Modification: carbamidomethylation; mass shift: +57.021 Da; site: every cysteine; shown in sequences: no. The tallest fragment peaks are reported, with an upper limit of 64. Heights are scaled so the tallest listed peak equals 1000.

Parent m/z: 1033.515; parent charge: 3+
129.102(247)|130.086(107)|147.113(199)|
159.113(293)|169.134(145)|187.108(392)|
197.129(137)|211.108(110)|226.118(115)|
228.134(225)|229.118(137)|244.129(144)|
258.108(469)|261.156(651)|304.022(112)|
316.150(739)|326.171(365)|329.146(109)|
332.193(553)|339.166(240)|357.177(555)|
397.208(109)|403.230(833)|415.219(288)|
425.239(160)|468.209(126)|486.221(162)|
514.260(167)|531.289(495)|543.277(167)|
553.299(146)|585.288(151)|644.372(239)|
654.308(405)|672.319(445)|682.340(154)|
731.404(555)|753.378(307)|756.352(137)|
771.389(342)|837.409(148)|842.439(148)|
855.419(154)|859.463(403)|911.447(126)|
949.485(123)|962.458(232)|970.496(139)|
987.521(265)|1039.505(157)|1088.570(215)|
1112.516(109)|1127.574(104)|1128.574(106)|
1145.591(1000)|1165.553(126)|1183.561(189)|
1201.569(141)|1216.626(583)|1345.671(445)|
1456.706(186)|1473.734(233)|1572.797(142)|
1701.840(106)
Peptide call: SVEVQEVGTQGSPVEVQEAGTQQSLQAANK, confident
Modifications: none
Chemical formula: C128H212N38O51
Intensity explained: 92%
Cleavages seen: 23 of 29
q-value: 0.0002
Observed mass: 3097.523 Da
Assignments: 147.113 = y1, 261.156 = y2, 332.193 = y3, 403.230 = y4, 531.289 = y5, 644.372 = y6, 731.404 = y7, 859.463 = y8, 987.521 = y9, 1088.570 = y10, 1145.591 = y11, 1216.626 = y12, 1345.671 = y13, 1473.734 = y14, 1572.797 = y15, 1701.840 = y16, 949.485 = y18^2, 1456.706 = y28^2, 187.108 = b2, 316.150 = b3, 415.219 = b4, 543.277 = b5, 672.319 = b6, 771.389 = b7, 1201.569 = b12, 129.102 = y1-18, 130.086 = y1-17, 244.129 = y2-17, 514.260 = y5-17, 842.439 = y8-17, 970.496 = y9-17, 1127.574 = y11-18, 1128.574 = y11-17, 397.208 = b4-18, 654.308 = b6-18, 753.378 = b7-18, 911.447 = b9-18, 1039.505 = b10-18, 1183.561 = b12-18, 159.113 = a2, 169.134 = int. PV-28, 197.129 = int. PV, 211.108 = int. VE-18, 228.134 = int. VQ, 229.118 = int. VE, 258.108 = int. QE, 326.171 = int. PVE, 329.146 = int. QEA, 339.166 = int. EVQ-18, 357.177 = int. EVQ, 425.239 = int. PVEV, 486.221 = int. EVQE, 553.299 = int. PVEVQ, 682.340 = int. PVEVQE

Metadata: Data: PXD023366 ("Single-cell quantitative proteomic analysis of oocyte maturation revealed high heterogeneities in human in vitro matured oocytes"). Species: Homo sapiens. The sample: material: oocyte (single cell); time: metaphase II; treatment: in vivo maturation. Digested with trypsin. Fragment spectra were generated by HCD and measured on Q Exactive HF.